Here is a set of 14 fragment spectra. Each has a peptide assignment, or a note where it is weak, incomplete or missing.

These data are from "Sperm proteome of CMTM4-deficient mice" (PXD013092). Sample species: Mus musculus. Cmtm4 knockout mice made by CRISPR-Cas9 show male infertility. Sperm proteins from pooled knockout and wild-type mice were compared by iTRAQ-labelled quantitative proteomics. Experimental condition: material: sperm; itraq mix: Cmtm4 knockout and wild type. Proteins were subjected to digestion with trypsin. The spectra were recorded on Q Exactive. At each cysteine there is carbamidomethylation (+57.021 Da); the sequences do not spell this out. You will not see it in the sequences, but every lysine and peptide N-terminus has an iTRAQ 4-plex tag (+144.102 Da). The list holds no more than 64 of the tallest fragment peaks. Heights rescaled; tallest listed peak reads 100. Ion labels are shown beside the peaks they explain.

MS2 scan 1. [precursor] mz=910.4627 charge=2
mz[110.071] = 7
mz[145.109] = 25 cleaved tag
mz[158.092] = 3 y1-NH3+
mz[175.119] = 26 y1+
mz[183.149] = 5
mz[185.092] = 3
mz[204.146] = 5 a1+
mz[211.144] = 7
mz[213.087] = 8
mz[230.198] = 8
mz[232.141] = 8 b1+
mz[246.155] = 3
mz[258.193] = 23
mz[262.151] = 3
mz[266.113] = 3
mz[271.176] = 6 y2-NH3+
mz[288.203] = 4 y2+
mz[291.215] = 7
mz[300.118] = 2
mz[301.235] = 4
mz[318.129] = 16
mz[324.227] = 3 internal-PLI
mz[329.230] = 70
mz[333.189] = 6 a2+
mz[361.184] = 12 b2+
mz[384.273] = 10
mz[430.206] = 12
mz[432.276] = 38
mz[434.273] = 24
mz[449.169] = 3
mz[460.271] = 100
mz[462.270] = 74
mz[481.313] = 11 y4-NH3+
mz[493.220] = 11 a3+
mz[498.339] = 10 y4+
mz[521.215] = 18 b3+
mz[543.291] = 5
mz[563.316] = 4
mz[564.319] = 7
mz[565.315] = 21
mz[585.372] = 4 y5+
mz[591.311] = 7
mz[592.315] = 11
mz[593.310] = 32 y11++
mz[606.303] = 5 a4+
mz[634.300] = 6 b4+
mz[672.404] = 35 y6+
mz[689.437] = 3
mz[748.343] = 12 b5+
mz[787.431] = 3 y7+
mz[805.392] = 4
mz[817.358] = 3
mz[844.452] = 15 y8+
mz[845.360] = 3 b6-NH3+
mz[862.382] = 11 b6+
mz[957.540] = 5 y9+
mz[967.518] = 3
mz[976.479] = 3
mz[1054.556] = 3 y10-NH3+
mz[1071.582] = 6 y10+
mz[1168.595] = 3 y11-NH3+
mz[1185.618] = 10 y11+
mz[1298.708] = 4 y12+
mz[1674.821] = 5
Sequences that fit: {"SECLNNIGDSSPLIR with an M+1 precursor": "firm, 99%"}
Modifications: only the fixed ones; Observed mass: 1818.911 Da (M+1 peak); Residues the ladder does not order: P12-L13

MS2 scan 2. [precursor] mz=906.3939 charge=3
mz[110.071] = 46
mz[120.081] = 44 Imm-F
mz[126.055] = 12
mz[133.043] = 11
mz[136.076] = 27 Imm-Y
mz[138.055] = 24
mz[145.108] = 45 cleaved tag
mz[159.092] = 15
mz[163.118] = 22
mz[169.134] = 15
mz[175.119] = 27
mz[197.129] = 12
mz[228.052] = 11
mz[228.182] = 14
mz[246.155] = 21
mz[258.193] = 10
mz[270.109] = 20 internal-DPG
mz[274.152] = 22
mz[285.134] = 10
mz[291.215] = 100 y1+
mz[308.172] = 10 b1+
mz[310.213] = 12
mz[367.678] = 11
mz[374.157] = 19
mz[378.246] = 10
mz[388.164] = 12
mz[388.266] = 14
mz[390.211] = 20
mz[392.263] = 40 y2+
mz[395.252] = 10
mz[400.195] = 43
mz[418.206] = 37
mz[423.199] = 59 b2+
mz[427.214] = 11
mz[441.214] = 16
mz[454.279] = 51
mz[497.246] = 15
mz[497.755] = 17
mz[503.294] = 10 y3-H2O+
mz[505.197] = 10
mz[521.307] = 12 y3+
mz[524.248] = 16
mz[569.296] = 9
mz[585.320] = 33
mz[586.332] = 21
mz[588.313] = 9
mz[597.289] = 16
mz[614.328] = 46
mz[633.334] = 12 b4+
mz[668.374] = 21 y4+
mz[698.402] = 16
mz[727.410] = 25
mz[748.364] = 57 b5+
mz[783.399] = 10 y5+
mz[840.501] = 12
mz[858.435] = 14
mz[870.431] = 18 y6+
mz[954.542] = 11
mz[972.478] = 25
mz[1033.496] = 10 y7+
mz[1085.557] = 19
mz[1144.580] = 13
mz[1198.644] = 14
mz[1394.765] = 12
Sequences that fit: {"YDPLDPGDSSFDDDYSDFETK with an M+1 precursor": "firm, 99%"}
Modifications: only the fixed ones; Observed mass: 2716.160 Da (M+1 peak); Residues the ladder does not order: P3-L4, P6-D14

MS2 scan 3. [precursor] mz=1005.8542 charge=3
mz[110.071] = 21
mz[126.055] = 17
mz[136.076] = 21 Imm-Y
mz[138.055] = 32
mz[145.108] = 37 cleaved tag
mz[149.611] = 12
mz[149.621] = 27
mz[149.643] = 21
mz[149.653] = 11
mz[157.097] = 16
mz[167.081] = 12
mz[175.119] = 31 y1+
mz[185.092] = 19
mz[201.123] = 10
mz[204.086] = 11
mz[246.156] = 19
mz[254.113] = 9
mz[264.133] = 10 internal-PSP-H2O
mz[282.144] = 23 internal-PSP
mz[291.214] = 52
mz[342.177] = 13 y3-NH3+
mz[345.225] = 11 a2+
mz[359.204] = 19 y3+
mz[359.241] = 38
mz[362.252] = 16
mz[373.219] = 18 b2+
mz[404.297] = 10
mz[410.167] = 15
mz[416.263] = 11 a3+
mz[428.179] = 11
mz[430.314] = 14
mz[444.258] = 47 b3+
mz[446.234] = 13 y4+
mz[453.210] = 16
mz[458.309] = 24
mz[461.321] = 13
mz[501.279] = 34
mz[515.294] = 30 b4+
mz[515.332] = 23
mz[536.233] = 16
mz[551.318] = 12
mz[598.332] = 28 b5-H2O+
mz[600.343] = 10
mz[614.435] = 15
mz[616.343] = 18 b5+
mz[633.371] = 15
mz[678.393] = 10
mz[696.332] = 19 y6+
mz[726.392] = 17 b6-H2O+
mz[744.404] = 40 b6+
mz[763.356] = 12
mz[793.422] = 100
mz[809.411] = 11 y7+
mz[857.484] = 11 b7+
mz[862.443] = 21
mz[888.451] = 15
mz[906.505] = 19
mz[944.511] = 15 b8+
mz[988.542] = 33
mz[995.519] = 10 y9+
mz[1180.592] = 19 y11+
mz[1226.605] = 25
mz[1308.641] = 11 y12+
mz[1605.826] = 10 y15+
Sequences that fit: {"DLAATQISPSPPSPSIQGQSVLSYSPSR with an M+1 precursor": "firm, 99%"}
Modifications: only the fixed ones; Observed mass: 3014.541 Da (M+1 peak); Residues the ladder does not order: D1-L2, P9-S13, P14-I16, G18-Q19, S20-V21, S23-Y24, P26-S27

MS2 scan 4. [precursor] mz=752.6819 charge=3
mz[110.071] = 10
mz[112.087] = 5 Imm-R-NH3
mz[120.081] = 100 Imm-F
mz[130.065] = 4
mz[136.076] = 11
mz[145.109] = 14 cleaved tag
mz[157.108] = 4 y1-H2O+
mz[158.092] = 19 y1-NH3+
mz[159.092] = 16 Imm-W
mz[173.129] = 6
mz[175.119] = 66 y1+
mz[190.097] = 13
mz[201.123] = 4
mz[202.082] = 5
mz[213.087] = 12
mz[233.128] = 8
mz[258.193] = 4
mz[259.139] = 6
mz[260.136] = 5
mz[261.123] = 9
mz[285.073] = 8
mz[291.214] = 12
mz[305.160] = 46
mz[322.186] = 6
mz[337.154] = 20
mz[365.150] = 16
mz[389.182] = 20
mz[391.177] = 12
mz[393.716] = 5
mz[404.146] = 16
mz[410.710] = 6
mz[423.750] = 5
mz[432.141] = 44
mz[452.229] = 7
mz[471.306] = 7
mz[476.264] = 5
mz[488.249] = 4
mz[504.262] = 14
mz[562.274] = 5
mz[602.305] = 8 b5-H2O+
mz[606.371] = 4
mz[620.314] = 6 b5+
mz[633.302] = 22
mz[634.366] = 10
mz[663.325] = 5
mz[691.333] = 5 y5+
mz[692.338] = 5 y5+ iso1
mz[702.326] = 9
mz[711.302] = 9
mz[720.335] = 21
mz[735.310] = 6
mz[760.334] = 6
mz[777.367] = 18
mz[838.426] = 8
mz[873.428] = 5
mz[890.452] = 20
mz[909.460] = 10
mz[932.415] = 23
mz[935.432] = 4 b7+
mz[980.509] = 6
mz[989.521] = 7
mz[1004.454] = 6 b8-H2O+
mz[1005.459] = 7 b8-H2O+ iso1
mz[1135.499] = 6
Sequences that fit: {"FGPSSWESVANEEMWQAR with an M+1 precursor": "tentative, 55%", "EVMESAVGTSSGSGQSEESPR with an M+1 precursor": "speculative, 15%"}
Another sequence also explains some of the peaks.
Observed mass: 2255.024 Da (M+1 peak)

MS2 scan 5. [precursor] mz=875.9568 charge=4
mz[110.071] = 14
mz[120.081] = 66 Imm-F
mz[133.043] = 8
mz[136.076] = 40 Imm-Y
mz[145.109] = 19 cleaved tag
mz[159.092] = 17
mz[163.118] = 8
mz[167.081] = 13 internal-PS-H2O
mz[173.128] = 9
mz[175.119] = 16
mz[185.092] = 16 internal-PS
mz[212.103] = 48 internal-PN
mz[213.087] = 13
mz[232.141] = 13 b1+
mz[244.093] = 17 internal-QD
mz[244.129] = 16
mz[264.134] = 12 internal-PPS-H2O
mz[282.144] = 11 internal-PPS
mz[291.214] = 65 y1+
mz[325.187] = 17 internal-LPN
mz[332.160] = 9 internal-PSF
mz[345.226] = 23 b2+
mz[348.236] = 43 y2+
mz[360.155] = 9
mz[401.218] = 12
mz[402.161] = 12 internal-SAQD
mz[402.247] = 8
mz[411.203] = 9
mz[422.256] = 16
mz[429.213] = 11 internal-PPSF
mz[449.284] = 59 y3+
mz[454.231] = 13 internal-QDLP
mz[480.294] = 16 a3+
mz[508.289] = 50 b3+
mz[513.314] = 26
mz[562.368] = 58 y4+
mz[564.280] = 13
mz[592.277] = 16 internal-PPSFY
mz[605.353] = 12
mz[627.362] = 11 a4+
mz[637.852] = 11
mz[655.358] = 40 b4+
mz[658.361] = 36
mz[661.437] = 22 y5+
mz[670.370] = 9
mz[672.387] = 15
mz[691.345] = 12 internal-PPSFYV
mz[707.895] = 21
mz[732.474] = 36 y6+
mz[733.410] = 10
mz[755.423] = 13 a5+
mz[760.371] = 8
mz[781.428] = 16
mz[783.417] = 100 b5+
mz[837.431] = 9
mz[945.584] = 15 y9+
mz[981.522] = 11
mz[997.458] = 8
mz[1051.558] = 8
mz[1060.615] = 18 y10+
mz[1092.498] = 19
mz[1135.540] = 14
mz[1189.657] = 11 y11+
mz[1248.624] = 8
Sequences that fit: {"SIYFQPPSFYVSAQDLPNIEN(+0.98)GGVAVLTGK": "good, 90%"}
Modifications: deamidation on N21; Observed mass: 3499.798 Da; Residues the ladder does not order: P6-I19, G22-V24

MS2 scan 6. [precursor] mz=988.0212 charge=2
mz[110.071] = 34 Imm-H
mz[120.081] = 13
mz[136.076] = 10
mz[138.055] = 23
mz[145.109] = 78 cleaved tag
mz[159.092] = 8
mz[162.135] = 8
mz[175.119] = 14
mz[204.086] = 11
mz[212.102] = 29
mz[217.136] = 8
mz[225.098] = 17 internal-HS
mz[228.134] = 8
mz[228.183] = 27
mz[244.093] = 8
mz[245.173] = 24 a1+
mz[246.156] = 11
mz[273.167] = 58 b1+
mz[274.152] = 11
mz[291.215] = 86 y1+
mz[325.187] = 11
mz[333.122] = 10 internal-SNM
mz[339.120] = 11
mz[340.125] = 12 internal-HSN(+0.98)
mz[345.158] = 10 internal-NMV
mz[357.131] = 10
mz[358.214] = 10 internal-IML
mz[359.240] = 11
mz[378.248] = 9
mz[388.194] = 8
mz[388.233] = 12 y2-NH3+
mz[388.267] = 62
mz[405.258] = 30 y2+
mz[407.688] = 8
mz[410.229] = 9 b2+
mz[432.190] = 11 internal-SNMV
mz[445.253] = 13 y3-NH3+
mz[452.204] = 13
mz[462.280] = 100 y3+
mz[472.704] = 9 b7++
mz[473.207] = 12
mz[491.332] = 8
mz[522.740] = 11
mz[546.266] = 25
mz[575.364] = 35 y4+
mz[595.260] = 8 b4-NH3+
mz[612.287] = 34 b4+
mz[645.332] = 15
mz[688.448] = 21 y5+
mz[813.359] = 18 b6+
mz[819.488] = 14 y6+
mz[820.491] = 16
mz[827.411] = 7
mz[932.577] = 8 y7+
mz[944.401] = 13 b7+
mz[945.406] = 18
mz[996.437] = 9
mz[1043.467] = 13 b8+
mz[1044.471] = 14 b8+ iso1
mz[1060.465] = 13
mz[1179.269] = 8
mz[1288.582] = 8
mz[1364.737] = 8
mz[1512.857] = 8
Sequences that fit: {"QHSN(+0.98)SNMVIMLIGNK": "good, 95%"}
Modifications: deamidation on N4; Observed mass: 1974.028 Da; Residues the ladder does not order: S3-N4, S5-N6

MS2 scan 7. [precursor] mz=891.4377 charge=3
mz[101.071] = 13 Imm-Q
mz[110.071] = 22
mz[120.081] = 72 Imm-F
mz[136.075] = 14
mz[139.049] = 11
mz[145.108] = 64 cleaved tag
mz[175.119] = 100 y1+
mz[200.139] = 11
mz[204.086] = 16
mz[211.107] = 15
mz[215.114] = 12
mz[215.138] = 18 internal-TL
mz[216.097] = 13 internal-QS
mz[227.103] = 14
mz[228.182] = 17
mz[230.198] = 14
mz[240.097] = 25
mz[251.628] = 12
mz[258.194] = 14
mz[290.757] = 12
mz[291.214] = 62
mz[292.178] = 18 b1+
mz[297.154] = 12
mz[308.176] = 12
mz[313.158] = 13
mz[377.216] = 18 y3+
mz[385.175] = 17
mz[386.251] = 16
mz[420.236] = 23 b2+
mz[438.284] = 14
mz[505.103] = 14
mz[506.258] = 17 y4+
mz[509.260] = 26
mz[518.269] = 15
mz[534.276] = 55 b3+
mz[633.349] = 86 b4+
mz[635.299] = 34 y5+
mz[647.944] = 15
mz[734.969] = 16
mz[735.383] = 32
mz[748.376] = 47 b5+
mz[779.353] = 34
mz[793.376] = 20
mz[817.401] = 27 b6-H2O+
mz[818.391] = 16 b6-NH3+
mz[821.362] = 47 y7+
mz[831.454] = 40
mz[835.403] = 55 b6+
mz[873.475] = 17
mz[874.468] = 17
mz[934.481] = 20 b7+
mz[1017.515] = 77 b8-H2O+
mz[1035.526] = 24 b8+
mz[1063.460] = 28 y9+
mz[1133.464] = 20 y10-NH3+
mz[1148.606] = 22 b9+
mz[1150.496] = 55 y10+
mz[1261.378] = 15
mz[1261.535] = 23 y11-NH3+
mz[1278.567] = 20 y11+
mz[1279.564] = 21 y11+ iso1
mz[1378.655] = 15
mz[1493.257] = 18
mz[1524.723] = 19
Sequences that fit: {"FQNVN(+0.98)SVTLFVQSNQGEEETTR": "firm, 99%"}
Modifications: deamidation on N5; Observed mass: 2671.291 Da; Residues the ladder does not order: F10-V11, N14-Q15, G16-E17

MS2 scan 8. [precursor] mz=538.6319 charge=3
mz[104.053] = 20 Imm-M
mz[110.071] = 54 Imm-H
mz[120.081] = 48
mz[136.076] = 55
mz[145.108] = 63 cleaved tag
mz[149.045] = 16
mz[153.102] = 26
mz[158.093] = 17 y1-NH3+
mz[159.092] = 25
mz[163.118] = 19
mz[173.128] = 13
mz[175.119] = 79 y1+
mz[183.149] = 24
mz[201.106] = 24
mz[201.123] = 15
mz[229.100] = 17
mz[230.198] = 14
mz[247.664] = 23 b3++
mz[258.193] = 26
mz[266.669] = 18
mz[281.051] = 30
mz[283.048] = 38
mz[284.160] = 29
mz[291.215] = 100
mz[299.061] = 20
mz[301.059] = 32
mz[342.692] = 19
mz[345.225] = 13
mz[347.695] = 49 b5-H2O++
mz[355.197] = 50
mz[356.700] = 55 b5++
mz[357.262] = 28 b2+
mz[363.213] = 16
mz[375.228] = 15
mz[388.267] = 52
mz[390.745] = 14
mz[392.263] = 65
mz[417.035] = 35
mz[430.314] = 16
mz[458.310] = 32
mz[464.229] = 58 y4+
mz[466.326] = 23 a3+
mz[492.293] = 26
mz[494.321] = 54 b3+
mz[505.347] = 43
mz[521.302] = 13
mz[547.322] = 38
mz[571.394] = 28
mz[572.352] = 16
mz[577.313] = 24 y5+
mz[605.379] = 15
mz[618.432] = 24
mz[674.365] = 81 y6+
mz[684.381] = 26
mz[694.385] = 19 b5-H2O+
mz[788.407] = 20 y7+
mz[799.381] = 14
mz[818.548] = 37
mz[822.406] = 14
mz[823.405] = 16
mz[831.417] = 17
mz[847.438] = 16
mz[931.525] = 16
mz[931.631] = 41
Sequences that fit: {"VLHMSLNPISMAR with an M+1 precursor": "firm, 99%"}
Modifications: only the fixed ones; Observed mass: 1612.874 Da (M+1 peak); Residues the ladder does not order: V1-L2, M4-S5, S10-A12

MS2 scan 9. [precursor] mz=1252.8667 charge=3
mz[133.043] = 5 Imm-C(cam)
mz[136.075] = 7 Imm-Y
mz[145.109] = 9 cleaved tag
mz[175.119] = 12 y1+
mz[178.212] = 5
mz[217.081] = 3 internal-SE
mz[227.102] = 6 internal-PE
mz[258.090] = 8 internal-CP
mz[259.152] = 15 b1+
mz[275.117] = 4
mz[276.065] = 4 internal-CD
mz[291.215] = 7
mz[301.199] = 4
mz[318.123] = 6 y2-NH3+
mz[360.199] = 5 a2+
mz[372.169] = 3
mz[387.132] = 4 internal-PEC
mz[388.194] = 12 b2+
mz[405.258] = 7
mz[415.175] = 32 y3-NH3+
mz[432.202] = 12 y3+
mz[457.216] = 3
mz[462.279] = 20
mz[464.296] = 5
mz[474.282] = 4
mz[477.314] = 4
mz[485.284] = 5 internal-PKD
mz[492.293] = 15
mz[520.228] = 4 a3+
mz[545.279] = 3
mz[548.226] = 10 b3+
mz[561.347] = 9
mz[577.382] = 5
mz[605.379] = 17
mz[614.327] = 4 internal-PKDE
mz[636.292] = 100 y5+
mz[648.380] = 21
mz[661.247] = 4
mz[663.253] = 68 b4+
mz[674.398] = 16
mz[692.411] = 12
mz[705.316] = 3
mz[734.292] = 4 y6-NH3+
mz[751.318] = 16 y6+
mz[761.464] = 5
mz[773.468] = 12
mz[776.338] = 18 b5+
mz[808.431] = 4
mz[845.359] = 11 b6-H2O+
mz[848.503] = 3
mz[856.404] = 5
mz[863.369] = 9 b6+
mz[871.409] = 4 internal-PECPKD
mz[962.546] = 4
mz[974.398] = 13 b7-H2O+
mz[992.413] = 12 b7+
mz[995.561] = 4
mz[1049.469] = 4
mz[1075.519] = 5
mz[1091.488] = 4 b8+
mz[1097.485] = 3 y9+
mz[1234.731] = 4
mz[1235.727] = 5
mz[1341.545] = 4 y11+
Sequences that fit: {"NECDISEVCTGYSPECPKDEFQAN(+0.98)GFPCR with an M+1 precursor": "good, 90%"}
Modifications: deamidation on N24; Observed mass: 3755.578 Da (M+1 peak); Residues the ladder does not order: C9-K18, D19-E20, F21-A23, G25-F26, P27-C28

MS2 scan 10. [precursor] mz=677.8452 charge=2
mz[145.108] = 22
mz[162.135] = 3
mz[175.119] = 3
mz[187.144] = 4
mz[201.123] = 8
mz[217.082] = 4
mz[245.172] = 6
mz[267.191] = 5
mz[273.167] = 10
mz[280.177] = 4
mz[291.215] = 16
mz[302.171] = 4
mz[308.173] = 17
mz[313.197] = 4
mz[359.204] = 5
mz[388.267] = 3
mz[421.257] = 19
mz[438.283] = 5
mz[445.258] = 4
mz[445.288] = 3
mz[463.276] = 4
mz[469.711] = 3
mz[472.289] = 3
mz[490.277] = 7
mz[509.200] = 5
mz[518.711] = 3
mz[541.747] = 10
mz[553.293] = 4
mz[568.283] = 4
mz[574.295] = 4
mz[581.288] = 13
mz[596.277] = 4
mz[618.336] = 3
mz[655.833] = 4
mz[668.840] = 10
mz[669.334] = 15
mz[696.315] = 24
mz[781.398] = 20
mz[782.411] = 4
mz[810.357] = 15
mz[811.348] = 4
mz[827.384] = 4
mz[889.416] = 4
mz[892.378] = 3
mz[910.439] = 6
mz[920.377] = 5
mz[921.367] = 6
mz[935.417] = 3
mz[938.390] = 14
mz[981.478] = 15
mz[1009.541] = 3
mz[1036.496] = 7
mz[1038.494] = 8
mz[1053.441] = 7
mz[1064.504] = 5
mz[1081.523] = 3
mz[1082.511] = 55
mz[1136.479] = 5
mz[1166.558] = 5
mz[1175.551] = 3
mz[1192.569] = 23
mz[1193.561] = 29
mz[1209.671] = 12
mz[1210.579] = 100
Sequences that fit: not identified
Observed mass: 1353.676 Da

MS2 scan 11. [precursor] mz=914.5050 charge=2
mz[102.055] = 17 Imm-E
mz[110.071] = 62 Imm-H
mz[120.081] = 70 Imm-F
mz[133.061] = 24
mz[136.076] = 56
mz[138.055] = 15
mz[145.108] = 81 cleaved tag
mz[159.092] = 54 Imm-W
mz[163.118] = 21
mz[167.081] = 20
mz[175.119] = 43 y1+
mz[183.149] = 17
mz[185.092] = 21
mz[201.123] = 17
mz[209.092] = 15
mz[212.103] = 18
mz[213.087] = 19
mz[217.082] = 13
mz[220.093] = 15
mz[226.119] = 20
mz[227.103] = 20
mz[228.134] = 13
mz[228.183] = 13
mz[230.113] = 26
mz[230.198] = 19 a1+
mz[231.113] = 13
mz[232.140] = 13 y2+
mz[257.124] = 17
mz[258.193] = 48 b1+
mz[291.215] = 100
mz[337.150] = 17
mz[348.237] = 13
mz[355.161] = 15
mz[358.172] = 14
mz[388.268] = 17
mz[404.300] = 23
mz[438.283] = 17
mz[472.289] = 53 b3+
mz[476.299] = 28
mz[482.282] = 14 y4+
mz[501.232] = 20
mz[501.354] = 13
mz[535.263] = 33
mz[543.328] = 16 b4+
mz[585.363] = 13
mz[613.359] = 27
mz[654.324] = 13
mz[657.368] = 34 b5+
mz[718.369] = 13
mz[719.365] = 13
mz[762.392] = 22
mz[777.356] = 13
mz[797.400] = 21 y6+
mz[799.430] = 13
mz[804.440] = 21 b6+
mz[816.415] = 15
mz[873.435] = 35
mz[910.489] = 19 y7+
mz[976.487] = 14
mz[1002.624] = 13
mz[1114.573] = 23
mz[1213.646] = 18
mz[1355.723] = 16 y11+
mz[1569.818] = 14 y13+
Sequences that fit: {"IVDANFILWEIHGR with an M+1 precursor": "firm, 99%"}
Modifications: only the fixed ones; Observed mass: 1826.995 Da (M+1 peak); Residues the ladder does not order: V2-D3, W9-E10, I11-H12

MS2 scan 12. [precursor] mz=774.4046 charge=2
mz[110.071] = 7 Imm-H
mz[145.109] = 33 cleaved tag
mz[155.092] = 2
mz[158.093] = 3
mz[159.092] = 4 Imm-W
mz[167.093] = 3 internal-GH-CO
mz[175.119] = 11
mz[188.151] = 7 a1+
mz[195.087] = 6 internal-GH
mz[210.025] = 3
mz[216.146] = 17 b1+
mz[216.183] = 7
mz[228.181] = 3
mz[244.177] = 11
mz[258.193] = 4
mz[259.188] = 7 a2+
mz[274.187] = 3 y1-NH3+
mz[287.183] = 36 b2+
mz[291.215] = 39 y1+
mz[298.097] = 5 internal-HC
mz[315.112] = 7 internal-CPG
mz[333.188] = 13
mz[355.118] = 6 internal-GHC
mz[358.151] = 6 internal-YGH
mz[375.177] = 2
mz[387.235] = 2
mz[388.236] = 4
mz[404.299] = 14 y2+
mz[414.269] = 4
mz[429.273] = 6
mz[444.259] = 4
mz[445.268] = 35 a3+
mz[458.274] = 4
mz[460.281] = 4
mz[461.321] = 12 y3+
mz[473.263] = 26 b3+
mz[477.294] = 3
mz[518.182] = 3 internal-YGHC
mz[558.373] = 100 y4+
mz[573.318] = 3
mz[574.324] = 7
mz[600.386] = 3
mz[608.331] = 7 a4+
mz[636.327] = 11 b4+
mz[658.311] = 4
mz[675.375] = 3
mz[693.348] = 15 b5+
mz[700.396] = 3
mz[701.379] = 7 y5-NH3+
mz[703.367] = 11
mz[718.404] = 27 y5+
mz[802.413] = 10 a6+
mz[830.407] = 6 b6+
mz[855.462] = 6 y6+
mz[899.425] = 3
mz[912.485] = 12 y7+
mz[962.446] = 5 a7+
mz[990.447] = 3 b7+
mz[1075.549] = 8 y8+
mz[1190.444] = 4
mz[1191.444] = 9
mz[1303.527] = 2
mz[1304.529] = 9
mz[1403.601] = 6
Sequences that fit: {"AAWYGHCPGLK": "firm, 99%"}
Modifications: only the fixed ones; Observed mass: 1546.795 Da; Termini: one end was not made by the enzyme; Residues the ladder does not order: none

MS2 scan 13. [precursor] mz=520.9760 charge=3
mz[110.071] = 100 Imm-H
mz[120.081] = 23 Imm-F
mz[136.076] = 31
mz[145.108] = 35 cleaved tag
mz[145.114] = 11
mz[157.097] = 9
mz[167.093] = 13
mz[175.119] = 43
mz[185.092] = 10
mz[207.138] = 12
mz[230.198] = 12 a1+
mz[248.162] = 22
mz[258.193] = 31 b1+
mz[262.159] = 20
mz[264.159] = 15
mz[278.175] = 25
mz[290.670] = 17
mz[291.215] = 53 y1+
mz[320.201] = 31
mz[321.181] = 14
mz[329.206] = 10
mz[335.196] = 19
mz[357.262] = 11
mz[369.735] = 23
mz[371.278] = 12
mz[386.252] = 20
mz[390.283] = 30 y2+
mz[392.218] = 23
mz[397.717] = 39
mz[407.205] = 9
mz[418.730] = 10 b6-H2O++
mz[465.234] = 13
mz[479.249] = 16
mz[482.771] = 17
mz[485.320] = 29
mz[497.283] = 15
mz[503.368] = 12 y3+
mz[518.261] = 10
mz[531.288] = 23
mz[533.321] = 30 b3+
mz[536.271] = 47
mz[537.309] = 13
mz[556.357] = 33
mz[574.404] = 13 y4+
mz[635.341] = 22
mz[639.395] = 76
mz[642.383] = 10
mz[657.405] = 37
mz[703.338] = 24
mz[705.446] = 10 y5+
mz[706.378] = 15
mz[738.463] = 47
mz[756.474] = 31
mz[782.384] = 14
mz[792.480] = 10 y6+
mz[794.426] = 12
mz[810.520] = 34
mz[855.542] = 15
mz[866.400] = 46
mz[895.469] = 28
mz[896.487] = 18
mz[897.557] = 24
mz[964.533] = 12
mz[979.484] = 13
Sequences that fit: {"LFQHPSMAIVK with an M+2 precursor": "firm, 98%"}
Modifications: only the fixed ones; Observed mass: 1559.906 Da (M+2 peak); Residues the ladder does not order: F2-Q3, H4-P5

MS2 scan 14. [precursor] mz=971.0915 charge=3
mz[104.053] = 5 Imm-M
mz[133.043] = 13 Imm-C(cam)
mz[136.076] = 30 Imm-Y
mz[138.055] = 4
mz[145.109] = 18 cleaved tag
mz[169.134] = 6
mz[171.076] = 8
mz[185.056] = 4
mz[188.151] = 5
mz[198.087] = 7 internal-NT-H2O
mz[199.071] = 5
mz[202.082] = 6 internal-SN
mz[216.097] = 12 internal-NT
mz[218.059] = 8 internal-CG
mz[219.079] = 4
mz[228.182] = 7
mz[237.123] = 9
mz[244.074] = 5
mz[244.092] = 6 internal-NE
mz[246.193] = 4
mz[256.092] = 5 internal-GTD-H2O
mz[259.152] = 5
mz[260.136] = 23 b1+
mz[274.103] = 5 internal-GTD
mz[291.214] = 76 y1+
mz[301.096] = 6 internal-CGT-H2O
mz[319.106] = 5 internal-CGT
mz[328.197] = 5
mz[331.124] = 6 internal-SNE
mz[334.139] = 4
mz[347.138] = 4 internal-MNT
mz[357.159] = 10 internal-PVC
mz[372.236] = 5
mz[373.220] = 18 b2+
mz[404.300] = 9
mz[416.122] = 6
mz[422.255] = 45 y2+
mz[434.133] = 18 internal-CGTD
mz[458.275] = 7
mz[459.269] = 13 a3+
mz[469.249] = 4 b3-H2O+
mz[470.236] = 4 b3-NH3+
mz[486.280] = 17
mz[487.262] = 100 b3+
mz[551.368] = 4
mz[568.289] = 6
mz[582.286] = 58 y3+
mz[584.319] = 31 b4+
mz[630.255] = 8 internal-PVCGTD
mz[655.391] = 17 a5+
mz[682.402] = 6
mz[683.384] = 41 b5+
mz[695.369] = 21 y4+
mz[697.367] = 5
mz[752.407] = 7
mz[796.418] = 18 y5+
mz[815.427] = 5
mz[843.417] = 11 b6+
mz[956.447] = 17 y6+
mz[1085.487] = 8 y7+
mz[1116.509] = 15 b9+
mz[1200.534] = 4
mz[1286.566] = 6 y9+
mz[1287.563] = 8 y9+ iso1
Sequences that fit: {"N(+0.98)LNPVCGTDMNTYSNECTLCMK": "fair, 75%", "NLN(+0.98)PVCGTDMNTYSNECTLCMK": "speculative, 20%"}
Same sequence; the site is what is uncertain.
Observed mass: 2910.253 Da